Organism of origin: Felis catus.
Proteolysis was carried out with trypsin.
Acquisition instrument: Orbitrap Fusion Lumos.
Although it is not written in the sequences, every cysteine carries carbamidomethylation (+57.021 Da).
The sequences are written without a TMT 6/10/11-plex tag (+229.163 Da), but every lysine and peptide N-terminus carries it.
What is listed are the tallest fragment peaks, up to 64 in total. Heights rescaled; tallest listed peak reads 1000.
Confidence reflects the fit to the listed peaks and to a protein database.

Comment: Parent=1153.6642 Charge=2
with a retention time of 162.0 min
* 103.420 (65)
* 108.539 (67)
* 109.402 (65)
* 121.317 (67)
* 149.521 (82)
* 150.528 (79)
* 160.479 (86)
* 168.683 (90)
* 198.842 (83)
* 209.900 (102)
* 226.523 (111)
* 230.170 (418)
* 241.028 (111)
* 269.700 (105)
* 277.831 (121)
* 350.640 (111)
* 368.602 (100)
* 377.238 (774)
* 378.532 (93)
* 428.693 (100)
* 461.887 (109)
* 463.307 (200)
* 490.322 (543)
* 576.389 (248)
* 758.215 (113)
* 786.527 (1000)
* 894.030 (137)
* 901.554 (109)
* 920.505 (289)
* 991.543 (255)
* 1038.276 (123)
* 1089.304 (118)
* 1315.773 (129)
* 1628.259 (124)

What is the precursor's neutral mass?
2305.314 Da = 2 × (m/z − 1.00728).

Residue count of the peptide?
Its length is 17 residues.

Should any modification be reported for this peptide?
Modifications to report: none.

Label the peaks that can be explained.
786.527,y5
377.238,b1
490.322,b2
230.170,cleaved tag
920.505,b6
991.543,b7
576.389,y3
463.307,y2
1315.773,y10
901.554,y6

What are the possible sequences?
FLPGFEAPAFVDPLLSK 0.99

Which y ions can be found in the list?
y2, y3, y5, y6 and y10.

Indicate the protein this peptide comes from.
4-hydroxyphenylpyruvate dioxygenase (HPD, A0ABI7Z1G3), residues 156 to 172.

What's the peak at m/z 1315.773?
The m/z 1315.773 peak is y10, meaning the last 10 residues (PAFVDPLLSK), charge 1+.